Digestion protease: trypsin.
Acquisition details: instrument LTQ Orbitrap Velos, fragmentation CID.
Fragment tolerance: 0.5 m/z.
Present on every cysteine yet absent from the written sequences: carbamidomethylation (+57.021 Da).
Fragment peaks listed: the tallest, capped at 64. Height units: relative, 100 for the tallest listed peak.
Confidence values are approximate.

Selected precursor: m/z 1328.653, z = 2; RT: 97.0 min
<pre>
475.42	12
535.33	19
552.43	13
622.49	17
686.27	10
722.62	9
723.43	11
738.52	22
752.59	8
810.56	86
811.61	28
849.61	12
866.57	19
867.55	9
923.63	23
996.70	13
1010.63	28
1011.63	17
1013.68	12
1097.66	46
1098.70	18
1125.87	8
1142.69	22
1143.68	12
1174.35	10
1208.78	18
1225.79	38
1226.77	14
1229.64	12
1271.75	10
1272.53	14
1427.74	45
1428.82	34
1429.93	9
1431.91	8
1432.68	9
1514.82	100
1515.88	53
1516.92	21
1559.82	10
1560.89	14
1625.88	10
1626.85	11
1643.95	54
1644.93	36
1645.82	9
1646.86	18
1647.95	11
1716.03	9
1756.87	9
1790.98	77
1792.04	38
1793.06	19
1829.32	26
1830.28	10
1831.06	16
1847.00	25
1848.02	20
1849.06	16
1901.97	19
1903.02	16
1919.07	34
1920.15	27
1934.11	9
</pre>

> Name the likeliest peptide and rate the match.
NPVQIWQFESSDQSSISTFSQLK
Probability correct: 99%
Other possibilities: none

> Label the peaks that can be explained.
475.42,y4
535.33,b5-NH3
552.43,b5
622.49,y5
723.43,y6
738.52,b6
810.56,y7
811.61,y7 M+1
849.61,b7-NH3
866.57,b7
867.55,b7 M+1
923.63,y8
996.70,b8-NH3
1010.63,y9
1011.63,y9 M+1
1013.68,b8
1097.66,y10
1098.70,y10 M+1
1142.69,b9
1143.68,b9 M+1
1208.78,y11-NH3
1225.79,y11
1226.77,y11 M+1
1229.64,b10
1271.75,y22 2+
1427.74,y13
1428.82,y13 M+1
1431.91,b12
1514.82,y14
1515.88,y14 M+1
1559.82,b13
1625.88,y15-H2O
1643.95,y15
1644.93,y15 M+1
1646.86,b14
1647.95,b14 M+1
1790.98,y16
1792.04,y16 M+1
1847.00,b16
1848.02,b16 M+1
1901.97,y17-NH3
1903.02,y17-NH3 M+1
1919.07,y17
1920.15,y17 M+1
1934.11,b17

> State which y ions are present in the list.
y4, y5, y6, y7, y8, y9, y10, y11, y13, y14, y15, y16, y17 and y22.

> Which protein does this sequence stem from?
P60-like lipoprotein (mhp364, Q600U0, Mesomycoplasma hyopneumoniae), residues 221 to 243.

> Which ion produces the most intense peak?
m/z 1514.82 corresponds to y14, i.e. the last 14 residues (SSDQSSISTFSQLK), charge 1+.

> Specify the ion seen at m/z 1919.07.
The peak at m/z 1919.07 is the ion y17, which here means the last 17 residues (QFESSDQSSISTFSQLK), charge 1+.